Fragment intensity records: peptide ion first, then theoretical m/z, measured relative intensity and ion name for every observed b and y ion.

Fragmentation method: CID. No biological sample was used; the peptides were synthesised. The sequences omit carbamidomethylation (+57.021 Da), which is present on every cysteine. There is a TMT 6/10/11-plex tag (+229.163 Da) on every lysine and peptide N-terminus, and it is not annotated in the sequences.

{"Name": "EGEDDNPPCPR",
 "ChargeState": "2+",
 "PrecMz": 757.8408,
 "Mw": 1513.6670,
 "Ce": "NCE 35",
 "msms": {"272.1717": [20, "y2"], "359.2128": [50, "b1"], "416.2343": [20, "b2"], "529.2551": [30, "y4"], "545.2769": [70, "b3"], "626.3079": [280, "y5"], "660.3038": [310, "b4"], "740.3508": [1000, "y6"], "775.3307": [840, "b5"], "855.3777": [220, "y7"], "889.3737": [290, "b6"], "970.4047": [60, "y8"], "986.4265": [30, "b7"], "1156.4688": [80, "y10"], "1243.5099": [50, "b9"], "1340.5626": [10, "b10"]}}

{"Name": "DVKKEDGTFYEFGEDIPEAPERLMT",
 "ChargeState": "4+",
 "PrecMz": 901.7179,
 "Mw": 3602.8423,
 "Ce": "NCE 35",
 "msms": {"468.2885": [20, "b6³⁺"], "522.2631": [60, "y9²⁺"], "667.3696": [10, "b11³⁺"], "701.9291": [90, "b6²⁺"], "716.3925": [30, "b12³⁺"], "735.3996": [30, "b13³⁺"], "746.3865": [100, "y6"], "778.4138": [70, "b14³⁺"], "817.4236": [1000, "y7"], "854.4979": [740, "b9²⁺"], "929.8159": [80, "b18³⁺"], "936.0295": [10, "b10²⁺"], "946.4662": [30, "y8"], "953.4949": [140, "b19³⁺"], "1000.5508": [20, "b11²⁺"], "1043.5190": [430, "y9"], "1074.0851": [20, "b12²⁺"], "1080.8938": [20, "b22³⁺"], "1118.5885": [130, "b23³⁺"], "1156.6030": [20, "y10"], "1162.2687": [30, "b24³⁺"], "1167.1171": [20, "b14²⁺"], "1224.6305": [200, "b15²⁺"], "1271.6300": [20, "y11"], "1281.1726": [200, "b16²⁺"], "1402.8510": [10, "b6"], "1429.7388": [10, "b19²⁺"]}}

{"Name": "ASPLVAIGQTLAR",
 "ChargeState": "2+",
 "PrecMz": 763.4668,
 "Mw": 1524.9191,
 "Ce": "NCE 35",
 "msms": {"301.2073": [270, "b1"], "359.2401": [40, "y3"], "388.2393": [440, "b2"], "460.2878": [30, "y4"], "485.2921": [10, "b3"], "588.3464": [30, "y5"], "598.3762": [260, "b4"], "645.3679": [290, "y6"], "697.4446": [520, "b5"], "758.4519": [70, "y7"], "768.4817": [230, "b6"], "829.4890": [430, "y8"], "881.5658": [320, "b7"], "928.5574": [180, "y9"], "938.5872": [110, "b8"], "1041.6415": [50, "y10"], "1066.6458": [80, "b9"], "1138.6942": [1000, "y11"], "1167.6935": [60, "b10"], "1225.7263": [470, "y12"], "1280.7776": [40, "b11"], "1351.8147": [110, "b12"]}}

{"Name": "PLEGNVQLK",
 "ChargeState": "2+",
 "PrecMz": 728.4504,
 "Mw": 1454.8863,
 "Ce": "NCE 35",
 "msms": {"376.2757": [410, "y1"], "440.3070": [250, "b2"], "489.3598": [290, "y2"], "569.3496": [790, "b3"], "617.4184": [320, "y3"], "626.3711": [140, "b4"], "716.4868": [160, "y4"], "740.4140": [300, "b5"], "830.5297": [160, "y5"], "839.4824": [330, "b6"], "887.5512": [1000, "y6"], "967.5410": [450, "b7"], "1016.5938": [340, "y7"], "1080.6251": [300, "b8"], "1129.6779": [110, "y8"]}}

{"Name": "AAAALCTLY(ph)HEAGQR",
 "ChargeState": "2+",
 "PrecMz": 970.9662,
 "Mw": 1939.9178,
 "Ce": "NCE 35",
 "msms": {"301.2073": [110, "b1"], "303.1775": [30, "y2"], "360.1990": [110, "y3"], "372.2444": [210, "b2"], "431.2361": [180, "y4"], "443.2816": [280, "b3"], "470.6873": [70, "y7²⁺"], "514.3187": [410, "b4"], "527.2293": [50, "y8²⁺"], "560.2787": [540, "y5"], "627.4027": [390, "b5"], "657.7685": [100, "y10²⁺"], "691.3305": [70, "b10²⁺"], "697.3376": [300, "y6"], "714.3105": [80, "y11²⁺"], "749.8290": [50, "y12²⁺"], "755.8518": [120, "b11²⁺"], "785.3476": [50, "y13²⁺"], "787.4333": [250, "b6"], "791.3704": [140, "b12²⁺"], "819.8810": [110, "b13²⁺"], "820.8661": [130, "y14²⁺"], "883.9103": [230, "b14²⁺"], "888.4811": [240, "b7"], "940.3672": [1000, "y7"], "1001.5651": [120, "b8"], "1053.4513": [110, "y8"], "1154.4990": [240, "y9"], "1244.5947": [180, "b9"], "1314.5297": [200, "y10"], "1381.6537": [280, "b10"], "1427.6138": [180, "y11"], "1498.6509": [170, "y12"], "1510.6963": [180, "b11"], "1569.6880": [100, "y13"], "1581.7334": [80, "b12"], "1638.7549": [40, "b13"], "1640.7251": [100, "y14"], "1766.8135": [100, "b14"]}}

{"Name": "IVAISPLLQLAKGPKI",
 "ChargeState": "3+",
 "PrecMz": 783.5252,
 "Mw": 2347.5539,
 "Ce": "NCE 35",
 "msms": {"343.2543": [290, "b1"], "442.3227": [290, "b2"], "489.3598": [20, "y2"], "500.8496": [140, "y5²⁺"], "513.3598": [480, "b3"], "536.3682": [140, "y6²⁺"], "586.4125": [250, "y3"], "592.9102": [190, "y7²⁺"], "626.4438": [410, "b4"], "643.4340": [800, "y4"], "656.9395": [170, "y8²⁺"], "713.4759": [560, "b5"], "770.0236": [20, "y10²⁺"], "810.5287": [30, "b6"], "818.5499": [570, "y11²⁺"], "853.5709": [950, "b12²⁺"], "862.0659": [710, "y12²⁺"], "882.0816": [340, "b13²⁺"], "918.6080": [360, "y13²⁺"], "923.6127": [260, "b7"], "954.1265": [560, "y14²⁺"], "1000.6919": [350, "y5"], "1003.6607": [1000, "y15²⁺"], "1036.6968": [140, "b8"], "1071.7290": [350, "y6"], "1164.7554": [80, "b9"], "1184.8131": [180, "y7"], "1277.8395": [50, "b10"], "1312.8717": [80, "y8"], "1348.8766": [60, "b11"], "1425.9557": [30, "y9"], "1636.0925": [50, "y11"], "1706.1344": [10, "b12"], "1723.1246": [20, "y12"]}}